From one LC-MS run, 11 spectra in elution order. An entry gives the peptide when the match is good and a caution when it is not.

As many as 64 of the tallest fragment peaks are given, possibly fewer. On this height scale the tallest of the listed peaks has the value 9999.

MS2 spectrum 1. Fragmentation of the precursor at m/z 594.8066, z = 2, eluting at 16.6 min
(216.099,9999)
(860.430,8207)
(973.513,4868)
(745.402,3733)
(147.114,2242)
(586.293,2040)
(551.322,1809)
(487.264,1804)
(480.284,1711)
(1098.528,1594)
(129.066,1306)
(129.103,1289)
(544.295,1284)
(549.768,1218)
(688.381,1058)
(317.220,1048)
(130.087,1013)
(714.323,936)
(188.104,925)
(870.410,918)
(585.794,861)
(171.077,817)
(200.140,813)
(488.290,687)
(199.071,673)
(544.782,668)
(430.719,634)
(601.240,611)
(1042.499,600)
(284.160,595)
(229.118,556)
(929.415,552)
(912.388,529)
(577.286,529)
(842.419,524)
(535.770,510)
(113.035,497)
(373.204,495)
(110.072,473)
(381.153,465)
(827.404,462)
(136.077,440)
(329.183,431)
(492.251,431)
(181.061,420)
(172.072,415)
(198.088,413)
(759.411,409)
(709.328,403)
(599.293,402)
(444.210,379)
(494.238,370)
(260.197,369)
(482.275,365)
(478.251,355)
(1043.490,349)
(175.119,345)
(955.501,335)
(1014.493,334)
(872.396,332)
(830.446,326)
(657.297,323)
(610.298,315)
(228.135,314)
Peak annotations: 147.114 -> y1 +K, 260.197 -> y2 +L, 317.220 -> y3 +G, 480.284 -> y4 +Y, 551.322 -> y5 +A, 688.381 -> y6 +H, 745.402 -> y7 +G, 373.204 -> y7^2+, 860.430 -> y8 +D, 430.719 -> y8^2+, 973.513 -> y9 +I, 487.264 -> y9^2+, 216.099 -> b2 +TN, 329.183 -> b3 +I, 444.210 -> b4 +D, 709.328 -> b7 +GHA, 872.396 -> b8 +Y, 929.415 -> b9 +G, 1042.499 -> b10 +L, 129.103 -> y1-H2O, 130.087 -> y1-NH3, 842.419 -> y8-H2O, 955.501 -> y9-H2O, 478.251 -> y9-H2O^2+, 535.770 -> y10-NH3^2+, 198.088 -> b2-H2O, 199.071 -> b2-NH3, 912.388 -> b9-NH3, 188.104 -> a2, 586.293 -> precursor-NH3^2+, 200.140 -> internal-NI-CO, 228.135 -> internal-NI, 229.118 -> internal-ID, 381.153 -> internal-DGHA, 110.072 -> imm H, 136.077 -> imm Y
Peptide: TNIDGHAYGLK, 99%

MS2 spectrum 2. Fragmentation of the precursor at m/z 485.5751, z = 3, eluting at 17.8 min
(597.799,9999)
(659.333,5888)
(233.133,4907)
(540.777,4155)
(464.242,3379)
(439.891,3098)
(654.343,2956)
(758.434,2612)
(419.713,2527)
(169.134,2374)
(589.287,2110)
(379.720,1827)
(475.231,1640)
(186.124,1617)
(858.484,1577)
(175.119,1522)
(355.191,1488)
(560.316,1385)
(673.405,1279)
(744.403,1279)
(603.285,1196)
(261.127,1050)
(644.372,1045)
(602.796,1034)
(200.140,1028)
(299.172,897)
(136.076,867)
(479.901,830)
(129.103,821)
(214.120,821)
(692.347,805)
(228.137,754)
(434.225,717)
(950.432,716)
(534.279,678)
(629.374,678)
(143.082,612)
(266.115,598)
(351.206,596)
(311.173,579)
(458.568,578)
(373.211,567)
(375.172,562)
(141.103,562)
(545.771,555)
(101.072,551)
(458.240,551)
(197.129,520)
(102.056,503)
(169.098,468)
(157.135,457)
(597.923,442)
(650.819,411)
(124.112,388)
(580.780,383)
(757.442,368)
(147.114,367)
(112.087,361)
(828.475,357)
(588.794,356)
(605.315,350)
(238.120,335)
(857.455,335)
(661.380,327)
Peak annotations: 175.119 -> y1 +R, 355.191 -> y6^2+, 419.713 -> y7^2+ +E, 540.777 -> y9^2+ +IE, 597.799 -> y10^2+ +N, 654.343 -> y11^2+ +L, 261.127 -> b2 +M[Oxidation]L, 375.172 -> b3 +N, 534.279 -> y4-NH3, 605.315 -> y5-NH3, 692.347 -> y6-NH3, 950.432 -> y8-NH3, 475.231 -> y8-H2O^2+, 588.794 -> y10-H2O^2+, 589.287 -> y10-NH3^2+, 197.129 -> b2-CH4SO, 311.173 -> b3-CH4SO, 233.133 -> a2, 464.242 -> precursor-CH4SO^3+, 479.901 -> precursor-NH3^3+, 200.140 -> internal-LN-CO, 228.137 -> internal-LN, 102.056 -> imm E, 112.087 -> imm R-NH3, 136.076 -> imm Y
Peptide: M[Oxidation]LNIEESAGYRR, 99%
Another precursor seems to contribute: IGQLANSIR (2+, m/z 486.29): 299.172 -> b3, 560.316 -> y5, 673.405 -> y6, 858.484 -> y8

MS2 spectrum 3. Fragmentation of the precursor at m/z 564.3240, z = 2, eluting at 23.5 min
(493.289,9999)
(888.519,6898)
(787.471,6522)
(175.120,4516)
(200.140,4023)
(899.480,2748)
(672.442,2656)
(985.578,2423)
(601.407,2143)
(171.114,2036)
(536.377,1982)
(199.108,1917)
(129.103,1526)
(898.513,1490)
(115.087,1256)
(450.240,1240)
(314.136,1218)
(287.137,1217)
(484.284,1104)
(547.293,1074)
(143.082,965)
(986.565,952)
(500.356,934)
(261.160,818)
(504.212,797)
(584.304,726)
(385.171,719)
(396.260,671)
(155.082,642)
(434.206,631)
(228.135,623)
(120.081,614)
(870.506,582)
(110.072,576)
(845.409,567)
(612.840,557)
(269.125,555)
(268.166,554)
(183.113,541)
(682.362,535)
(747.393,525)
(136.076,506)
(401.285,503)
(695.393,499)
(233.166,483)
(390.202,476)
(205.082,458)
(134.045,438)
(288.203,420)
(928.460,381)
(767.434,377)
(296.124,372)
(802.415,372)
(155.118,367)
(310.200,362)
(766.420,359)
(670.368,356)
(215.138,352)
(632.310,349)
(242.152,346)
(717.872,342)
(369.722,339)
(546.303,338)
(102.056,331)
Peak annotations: 175.120 -> y1 +R, 288.203 -> y2 +I, 401.285 -> y3 +L, 500.356 -> y4 +V, 601.407 -> y5 +T, 672.442 -> y6 +A, 787.471 -> y7 +D, 888.519 -> y8 +T, 985.578 -> y9 +P, 493.289 -> y9^2+, 143.082 -> b2 +AA, 870.506 -> y8-H2O, 484.284 -> y9-H2O^2+, 115.087 -> a2, 171.114 -> internal-PT-CO, 199.108 -> internal-PT, 296.124 -> internal-PTD-H2O, 314.136 -> internal-PTD, 385.171 -> internal-APTD
Peptide: AAPTDATVLIR, 90%

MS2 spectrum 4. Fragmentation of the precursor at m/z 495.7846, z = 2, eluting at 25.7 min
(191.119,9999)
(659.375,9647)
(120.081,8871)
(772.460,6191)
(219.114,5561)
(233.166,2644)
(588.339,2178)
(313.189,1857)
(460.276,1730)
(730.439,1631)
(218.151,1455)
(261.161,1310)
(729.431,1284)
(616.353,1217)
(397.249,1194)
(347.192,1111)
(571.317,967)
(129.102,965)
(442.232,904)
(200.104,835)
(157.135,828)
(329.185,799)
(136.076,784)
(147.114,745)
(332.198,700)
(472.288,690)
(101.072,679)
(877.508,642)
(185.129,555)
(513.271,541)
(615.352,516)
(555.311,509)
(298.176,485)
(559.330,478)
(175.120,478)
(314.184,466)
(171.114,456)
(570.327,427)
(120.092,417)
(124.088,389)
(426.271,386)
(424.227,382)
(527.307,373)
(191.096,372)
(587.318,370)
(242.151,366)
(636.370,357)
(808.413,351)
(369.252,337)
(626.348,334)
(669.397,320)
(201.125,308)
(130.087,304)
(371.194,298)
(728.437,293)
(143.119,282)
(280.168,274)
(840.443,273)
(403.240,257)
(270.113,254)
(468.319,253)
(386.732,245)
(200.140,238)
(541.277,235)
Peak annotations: 147.114 -> y1 +K, 218.151 -> y2 +A, 347.192 -> y3 +E, 460.276 -> y4 +L, 588.339 -> y5 +Q, 659.375 -> y6 +A, 772.460 -> y7 +I, 386.732 -> y7^2+, 219.114 -> b2 +AF, 332.198 -> b3 +I, 403.240 -> b4 +A, 129.102 -> y1-H2O, 130.087 -> y1-NH3, 200.140 -> y2-H2O, 201.125 -> y2-NH3, 329.185 -> y3-H2O, 570.327 -> y5-H2O, 571.317 -> y5-NH3, 314.184 -> b3-H2O, 191.119 -> a2, 157.135 -> internal-IA-CO, 185.129 -> internal-IA, 200.104 -> internal-AQ, 233.166 -> internal-FI-CO, 242.151 -> internal-QL, 261.161 -> internal-FI, 313.189 -> internal-IAQ, 371.194 -> internal-QLE, 426.271 -> internal-IAQL, 442.232 -> internal-AQLE, 101.072 -> imm Q, 120.081 -> imm F
Peptide: AFIAQLEAK, 90%

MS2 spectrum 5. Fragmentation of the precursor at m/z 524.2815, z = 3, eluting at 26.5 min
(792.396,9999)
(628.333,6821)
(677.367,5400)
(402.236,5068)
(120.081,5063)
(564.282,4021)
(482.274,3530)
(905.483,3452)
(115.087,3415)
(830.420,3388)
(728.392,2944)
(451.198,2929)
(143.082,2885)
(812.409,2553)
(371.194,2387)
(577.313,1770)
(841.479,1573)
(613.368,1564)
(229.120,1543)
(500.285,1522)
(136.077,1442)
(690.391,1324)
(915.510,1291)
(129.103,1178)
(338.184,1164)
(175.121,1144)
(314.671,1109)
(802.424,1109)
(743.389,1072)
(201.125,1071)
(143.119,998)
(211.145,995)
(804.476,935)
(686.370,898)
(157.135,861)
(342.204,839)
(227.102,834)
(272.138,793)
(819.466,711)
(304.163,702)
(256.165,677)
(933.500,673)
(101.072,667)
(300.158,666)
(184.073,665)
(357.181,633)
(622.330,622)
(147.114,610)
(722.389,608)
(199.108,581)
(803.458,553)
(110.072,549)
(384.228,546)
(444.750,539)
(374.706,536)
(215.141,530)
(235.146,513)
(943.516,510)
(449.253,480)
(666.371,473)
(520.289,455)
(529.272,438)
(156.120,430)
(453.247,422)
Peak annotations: 147.114 -> y1 +K, 402.236 -> y4 +PTG, 628.333 -> y6 +PE, 314.671 -> y6^2+, 272.138 -> b2 +RD, 482.274 -> b4 +PL, 686.370 -> b6 +FG, 743.389 -> b7 +G, 830.420 -> b8 +S, 943.516 -> b9 +L, 129.103 -> y1-H2O, 384.228 -> y4-H2O, 812.409 -> b8-H2O, 802.424 -> a8, 915.510 -> a9, 120.081 -> imm F
Peptide: RDPLFGGSLPEPTGK, 99%

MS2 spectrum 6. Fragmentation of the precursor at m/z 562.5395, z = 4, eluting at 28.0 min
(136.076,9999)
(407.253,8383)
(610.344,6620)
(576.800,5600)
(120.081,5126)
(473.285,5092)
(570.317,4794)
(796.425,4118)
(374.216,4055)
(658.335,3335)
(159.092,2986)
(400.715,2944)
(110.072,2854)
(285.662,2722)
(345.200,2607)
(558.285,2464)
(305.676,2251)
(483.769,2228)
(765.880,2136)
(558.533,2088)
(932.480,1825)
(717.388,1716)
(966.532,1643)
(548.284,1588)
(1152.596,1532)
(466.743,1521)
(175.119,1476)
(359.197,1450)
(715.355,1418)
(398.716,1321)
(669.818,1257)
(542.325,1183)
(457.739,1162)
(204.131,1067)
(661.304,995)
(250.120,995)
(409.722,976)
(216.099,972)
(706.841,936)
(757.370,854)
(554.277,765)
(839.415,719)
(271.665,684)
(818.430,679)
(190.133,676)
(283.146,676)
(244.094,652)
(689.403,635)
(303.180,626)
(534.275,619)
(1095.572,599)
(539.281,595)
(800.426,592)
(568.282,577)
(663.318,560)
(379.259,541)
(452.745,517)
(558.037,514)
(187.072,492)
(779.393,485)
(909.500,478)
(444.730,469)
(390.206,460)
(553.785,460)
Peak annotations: 175.119 -> y1 +R, 303.180 -> y2 +Q, 374.216 -> y3 +A, 473.285 -> y4 +V, 610.344 -> y5 +H, 305.676 -> y5^2+, 796.425 -> y6 +W, 398.716 -> y6^2+, 966.532 -> y8 +GL, 483.769 -> y8^2+, 1095.572 -> y9 +E, 1152.596 -> y10 +G, 576.800 -> y10^2+, 658.335 -> y11^2+ +Y, 715.355 -> y12^2+ +N, 765.880 -> y13^2+ +T, 839.415 -> y14^2+ +F, 407.253 -> b3 +RIH, 204.131 -> b3^2+, 570.317 -> b4 +Y, 285.662 -> b4^2+, 717.388 -> b5 +F, 359.197 -> b5^2+, 818.430 -> b6 +T, 409.722 -> b6^2+, 932.480 -> b7 +N, 466.743 -> b7^2+, 669.818 -> b11^2+, 779.393 -> y6-NH3, 390.206 -> y6-NH3^2+, 539.281 -> y9-H2O^2+, 706.841 -> y12-NH3^2+, 757.370 -> y13-NH3^2+, 800.426 -> b6-H2O, 400.715 -> b6-H2O^2+, 457.739 -> b7-H2O^2+, 661.304 -> b11-NH3^2+, 379.259 -> a3, 542.325 -> a4, 558.037 -> precursor-H2O^4+, 558.285 -> precursor-NH3^4+, 187.072 -> internal-GE, 216.099 -> internal-TN, 244.094 -> internal-GEG, 110.072 -> imm H, 120.081 -> imm F, 136.076 -> imm Y, 159.092 -> imm W, 558.533 -> precursor-NH3^4+ 13C
Peptide: RIHYFTNYGEGLWHVAQR, 99%

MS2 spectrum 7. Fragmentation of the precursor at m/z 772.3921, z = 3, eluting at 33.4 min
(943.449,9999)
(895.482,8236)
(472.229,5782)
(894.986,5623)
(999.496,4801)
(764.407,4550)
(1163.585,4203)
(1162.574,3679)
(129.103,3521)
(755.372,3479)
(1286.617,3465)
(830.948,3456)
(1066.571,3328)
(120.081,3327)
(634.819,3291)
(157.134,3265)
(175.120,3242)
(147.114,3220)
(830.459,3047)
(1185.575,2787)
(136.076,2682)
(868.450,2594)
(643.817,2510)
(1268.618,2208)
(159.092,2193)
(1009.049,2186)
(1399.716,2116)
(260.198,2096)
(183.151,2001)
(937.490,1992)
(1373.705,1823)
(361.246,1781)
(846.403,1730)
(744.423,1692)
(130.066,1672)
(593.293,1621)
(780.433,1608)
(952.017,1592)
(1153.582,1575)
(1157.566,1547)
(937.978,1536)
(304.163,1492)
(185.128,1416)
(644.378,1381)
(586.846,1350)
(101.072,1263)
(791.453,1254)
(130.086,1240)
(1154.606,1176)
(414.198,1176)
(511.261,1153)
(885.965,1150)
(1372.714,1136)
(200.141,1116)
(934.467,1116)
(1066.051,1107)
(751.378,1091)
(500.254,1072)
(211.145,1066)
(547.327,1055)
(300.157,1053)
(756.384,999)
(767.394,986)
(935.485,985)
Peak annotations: 175.120 -> y1 +R, 304.163 -> y2 +E, 846.403 -> y7, 943.449 -> y8 +P, 472.229 -> y8^2+, 1153.582 -> y10 +PI, 1268.618 -> y11 +D, 634.819 -> y11^2+, 934.467 -> b8, 1162.574 -> b10 +LD, 1372.714 -> b12 +PI, 300.157 -> internal-GEI, 101.072 -> imm Q, 136.076 -> imm Y, 1163.585 -> b10 13C
Peptide: GDRVEITYLDPIPGEIQDER, 90%

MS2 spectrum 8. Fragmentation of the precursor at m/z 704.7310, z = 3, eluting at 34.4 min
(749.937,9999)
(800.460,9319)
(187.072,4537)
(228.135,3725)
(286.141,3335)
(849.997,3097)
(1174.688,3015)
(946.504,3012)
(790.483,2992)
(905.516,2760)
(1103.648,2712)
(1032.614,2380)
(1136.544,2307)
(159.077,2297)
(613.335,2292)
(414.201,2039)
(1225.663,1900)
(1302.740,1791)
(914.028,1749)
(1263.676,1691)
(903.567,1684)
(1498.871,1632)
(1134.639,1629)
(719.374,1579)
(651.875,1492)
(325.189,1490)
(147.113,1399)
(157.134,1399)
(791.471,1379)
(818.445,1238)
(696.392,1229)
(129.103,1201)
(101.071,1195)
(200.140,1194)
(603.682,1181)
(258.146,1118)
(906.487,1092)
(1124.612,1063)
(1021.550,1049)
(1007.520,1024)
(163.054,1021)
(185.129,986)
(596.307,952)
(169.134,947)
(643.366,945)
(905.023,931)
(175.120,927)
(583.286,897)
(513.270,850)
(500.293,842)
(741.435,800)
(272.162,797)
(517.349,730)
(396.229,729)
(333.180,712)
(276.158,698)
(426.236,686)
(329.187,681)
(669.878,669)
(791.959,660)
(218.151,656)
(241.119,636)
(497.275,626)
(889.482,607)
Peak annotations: 175.120 -> y1 +R, 517.349 -> y4 +LTK, 790.483 -> y7 +SSV, 903.567 -> y8 +I, 1032.614 -> y9 +E, 1103.648 -> y10 +A, 1174.688 -> y11 +A, 1302.740 -> y12 +Q, 651.875 -> y12^2+, 1498.871 -> y14 +PV, 749.937 -> y14^2+, 800.460 -> y15^2+ +T, 849.997 -> y16^2+ +V, 914.028 -> y17^2+ +Q, 187.072 -> b2 +DA, 286.141 -> b3 +V, 414.201 -> b4 +Q, 513.270 -> b5 +V, 643.366 -> y12-NH3^2+, 905.023 -> y17-H2O^2+, 905.516 -> y17-NH3^2+, 596.307 -> b6-H2O, 159.077 -> a2, 258.146 -> a3, 200.140 -> internal-VQ-CO, 228.135 -> internal-VQ, 325.189 -> internal-PVQ, 396.229 -> internal-PVQA, 426.236 -> internal-QVTP, 101.071 -> imm Q
Peptide: DAVQVTPVQAAEISSVLTKR, 99%

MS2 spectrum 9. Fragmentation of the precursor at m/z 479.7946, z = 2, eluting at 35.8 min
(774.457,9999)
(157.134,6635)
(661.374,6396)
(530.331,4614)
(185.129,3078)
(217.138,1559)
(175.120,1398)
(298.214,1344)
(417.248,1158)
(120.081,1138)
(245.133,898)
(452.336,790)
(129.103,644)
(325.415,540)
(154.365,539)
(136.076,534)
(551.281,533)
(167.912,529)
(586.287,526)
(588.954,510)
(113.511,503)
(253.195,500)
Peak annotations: 175.120 -> y1 +R, 417.248 -> y3 +LE, 530.331 -> y4 +L, 661.374 -> y5 +M, 774.457 -> y6 +L, 185.129 -> b2 +AI, 298.214 -> b3 +L, 157.134 -> a2, 217.138 -> internal-LM-CO, 245.133 -> internal-LM
Peptide: AILMLLER, 99%

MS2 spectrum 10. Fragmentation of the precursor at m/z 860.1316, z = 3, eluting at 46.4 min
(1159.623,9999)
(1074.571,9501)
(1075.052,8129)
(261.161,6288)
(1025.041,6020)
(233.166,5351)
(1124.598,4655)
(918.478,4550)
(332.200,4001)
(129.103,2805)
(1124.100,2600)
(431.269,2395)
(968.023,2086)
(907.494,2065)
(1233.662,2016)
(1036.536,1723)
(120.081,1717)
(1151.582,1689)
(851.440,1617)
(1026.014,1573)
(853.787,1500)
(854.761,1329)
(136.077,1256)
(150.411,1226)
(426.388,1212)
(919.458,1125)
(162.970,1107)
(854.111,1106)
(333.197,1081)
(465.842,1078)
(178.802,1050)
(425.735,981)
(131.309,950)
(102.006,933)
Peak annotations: 907.494 -> y7, 1036.536 -> y8 +E, 918.478 -> y16^2+, 968.023 -> y17^2+ +V, 1025.041 -> y18^2+ +N, 1074.571 -> y19^2+ +V, 1124.100 -> y20^2+ +V, 1159.623 -> y21^2+ +A, 261.161 -> b2 +IF, 332.200 -> b3 +A, 431.269 -> b4 +V, 233.166 -> a2, 120.081 -> imm F, 136.077 -> imm Y, 1124.598 -> y20^2+ 13C
Peptide: IFAVVNVGRPMTGTVEEIVEYVR, 90%

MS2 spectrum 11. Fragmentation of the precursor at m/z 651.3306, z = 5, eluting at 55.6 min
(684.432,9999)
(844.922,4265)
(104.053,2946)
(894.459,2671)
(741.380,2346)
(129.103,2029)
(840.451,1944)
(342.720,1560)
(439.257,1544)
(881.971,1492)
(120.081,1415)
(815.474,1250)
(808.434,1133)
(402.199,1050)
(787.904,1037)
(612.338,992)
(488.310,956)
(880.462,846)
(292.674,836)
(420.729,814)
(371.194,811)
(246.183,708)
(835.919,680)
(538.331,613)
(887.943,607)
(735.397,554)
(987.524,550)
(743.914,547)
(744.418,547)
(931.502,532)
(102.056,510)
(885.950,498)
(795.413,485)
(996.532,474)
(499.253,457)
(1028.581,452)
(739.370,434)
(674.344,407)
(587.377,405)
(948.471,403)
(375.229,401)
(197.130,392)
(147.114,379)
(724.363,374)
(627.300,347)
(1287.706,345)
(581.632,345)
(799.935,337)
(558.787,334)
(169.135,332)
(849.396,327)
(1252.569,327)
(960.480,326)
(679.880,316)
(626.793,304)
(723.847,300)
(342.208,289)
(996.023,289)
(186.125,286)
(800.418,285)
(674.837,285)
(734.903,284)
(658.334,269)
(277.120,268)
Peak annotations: 147.114 -> y1 +K, 674.344 -> y11^2+, 795.413 -> y13^2+ +LE, 887.943 -> y15^2+ +GQ, 1252.569 -> b10, 626.793 -> b10^2+, 129.103 -> y1-H2O, 739.370 -> y6-H2O, 880.462 -> b15-NH3^2+, 102.056 -> imm E, 104.053 -> imm M, 120.081 -> imm F, 627.300 -> b10^2+ 13C
Peptide: MMIDRYVVEDLLGQLELSFKDGETHWK, 60%; else none of these, 40%
Another precursor seems to contribute: TGKDPLEVFEQAMKNVMPVLEVK (4+, m/z 651.35): 246.183 -> y2, 375.229 -> y3, 402.199 -> b4, 488.310 -> y4, 499.253 -> b5, 587.377 -> y5, 612.338 -> b6, 684.432 -> y6, 741.380 -> b7, 815.474 -> y7, 840.451 -> b8, 987.524 -> b9, 1028.581 -> y9

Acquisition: Organism(s): Desulfofundulus sp. TPOSR. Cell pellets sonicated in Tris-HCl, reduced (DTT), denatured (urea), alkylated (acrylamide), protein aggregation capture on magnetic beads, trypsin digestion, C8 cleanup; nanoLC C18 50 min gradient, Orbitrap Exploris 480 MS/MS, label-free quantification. Sample conditions: strain: TPOSR (DSM 110707); genome: GCF_011393055.1; material: cells; treatment: lactate (20 mM) as electron donor; time: mid-exponential phase. Digestion enzyme: trypsin. Fragmentation by HCD; spectra measured on Orbitrap Exploris 480.